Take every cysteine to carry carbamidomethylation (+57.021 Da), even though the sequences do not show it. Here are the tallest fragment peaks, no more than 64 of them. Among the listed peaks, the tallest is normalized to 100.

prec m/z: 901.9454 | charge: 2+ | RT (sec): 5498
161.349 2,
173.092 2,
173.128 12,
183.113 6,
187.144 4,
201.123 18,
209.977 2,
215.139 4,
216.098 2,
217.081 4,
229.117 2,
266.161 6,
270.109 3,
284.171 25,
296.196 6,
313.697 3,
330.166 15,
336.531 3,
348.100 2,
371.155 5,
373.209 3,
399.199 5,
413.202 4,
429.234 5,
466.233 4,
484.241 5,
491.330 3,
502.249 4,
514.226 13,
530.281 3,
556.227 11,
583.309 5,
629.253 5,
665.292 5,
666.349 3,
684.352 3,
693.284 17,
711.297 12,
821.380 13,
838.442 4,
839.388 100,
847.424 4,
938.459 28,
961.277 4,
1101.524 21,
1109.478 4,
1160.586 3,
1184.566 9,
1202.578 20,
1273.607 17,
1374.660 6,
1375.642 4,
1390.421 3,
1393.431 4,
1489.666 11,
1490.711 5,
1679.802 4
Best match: VTLDTATYVPIDDDHK
Reliability: 0.99
Elemental formula: C79H123N19O29
Theoretical neutral mass: 1801.8734 Da
Precursor error: +1.6 ppm
Intensity explained: 80%
Backbone bonds with an ion: 12 of 15
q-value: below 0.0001
From protein: Outer membrane protein assembly factor BamA (bamA, P0A942)
Protein positions: 611-626
Organism: Escherichia coli
Measured neutral mass: 1801.876 Da
Residues the ladder does not order: V1-T2, P10-I11, H15-K16
What each peak is:
- 839.39: y7
- 938.46: y8
- 284.17: y2
- 1101.52: y9
- 1202.58: y10
- 201.12: b2
- 1273.61: y11
- 693.28: int. PIDDDH
- 330.17: int. TLD
- 514.23: y4
- 821.38: y7-H2O
- 173.13: a2
- 1489.67: y13
- 556.23: int. PIDDD
- 1184.57: y10-H2O
- 1374.66: y12
- 296.20: b3-H2O
- 183.11: b2-H2O
- 266.16: y2-H2O
- 629.25: y5
- 399.20: y3
- 429.23: b4
- 583.31: b6-H2O
- 217.08: int. DT
- 187.14: int. TL-CO
- 847.42: b8-H2O
- 215.14: int. TL
- 684.35: b7-H2O
- 530.28: b5
- 229.12: int. LD
- 173.09: int. TA

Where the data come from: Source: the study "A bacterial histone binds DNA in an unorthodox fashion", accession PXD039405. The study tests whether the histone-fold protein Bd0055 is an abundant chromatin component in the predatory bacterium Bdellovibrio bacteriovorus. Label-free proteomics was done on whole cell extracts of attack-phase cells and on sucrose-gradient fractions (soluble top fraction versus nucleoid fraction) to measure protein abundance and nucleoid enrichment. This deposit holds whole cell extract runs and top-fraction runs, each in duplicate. Conditions of this sample: organism: Bdellovibrio bacteriovorus; material: cells; extract: whole cell extract; method: Q Exactive, HCD, 120 min gradient. Proteolysis was carried out with trypsin. Fragmentation used: HCD.